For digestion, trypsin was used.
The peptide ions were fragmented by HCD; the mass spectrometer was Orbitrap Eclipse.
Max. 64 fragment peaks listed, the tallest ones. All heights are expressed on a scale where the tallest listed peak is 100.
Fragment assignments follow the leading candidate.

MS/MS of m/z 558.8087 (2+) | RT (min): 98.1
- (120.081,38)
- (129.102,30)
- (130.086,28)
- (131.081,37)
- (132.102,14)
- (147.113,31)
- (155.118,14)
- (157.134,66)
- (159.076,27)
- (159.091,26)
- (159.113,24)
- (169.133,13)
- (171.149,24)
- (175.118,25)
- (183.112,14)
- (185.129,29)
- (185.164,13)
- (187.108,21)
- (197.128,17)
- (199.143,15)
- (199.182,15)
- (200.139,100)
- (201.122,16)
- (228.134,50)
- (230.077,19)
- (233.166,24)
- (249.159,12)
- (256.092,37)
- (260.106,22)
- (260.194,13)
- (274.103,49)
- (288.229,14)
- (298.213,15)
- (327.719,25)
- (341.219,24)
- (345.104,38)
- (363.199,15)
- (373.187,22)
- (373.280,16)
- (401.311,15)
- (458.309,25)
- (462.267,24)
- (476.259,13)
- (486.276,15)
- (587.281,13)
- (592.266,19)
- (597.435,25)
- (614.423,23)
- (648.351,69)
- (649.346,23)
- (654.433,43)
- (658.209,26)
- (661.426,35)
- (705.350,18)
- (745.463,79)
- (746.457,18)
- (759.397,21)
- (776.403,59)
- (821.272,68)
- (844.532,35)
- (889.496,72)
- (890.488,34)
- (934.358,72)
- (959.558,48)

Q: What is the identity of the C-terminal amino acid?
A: Arginine, written R.

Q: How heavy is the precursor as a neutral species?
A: It is 1115.603 Da, since (m/z − 1.00728) × 2 gives that value.

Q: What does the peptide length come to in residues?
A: 9 residues in total.

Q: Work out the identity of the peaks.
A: 175.118 [y1]; 363.199 [y3]; 462.267 [y4]; 648.351 [y5]; 776.403 [y6]; 889.496 [y7]; 228.134 [b2]; 341.219 [b3]; 200.139 [a2]; 159.091 [imm(W)]

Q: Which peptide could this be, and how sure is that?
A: NLLQWVTSR
Match probability: 0.99

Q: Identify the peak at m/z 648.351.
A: It is y5 at m/z 648.351: the last 5 residues (WVTSR), charge 1+.

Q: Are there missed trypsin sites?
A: None.

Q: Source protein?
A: Protein farnesyltransferase subunit beta (Churc1, A0A8C2LPS1), residues 306 to 314 (shared; other genes: 1).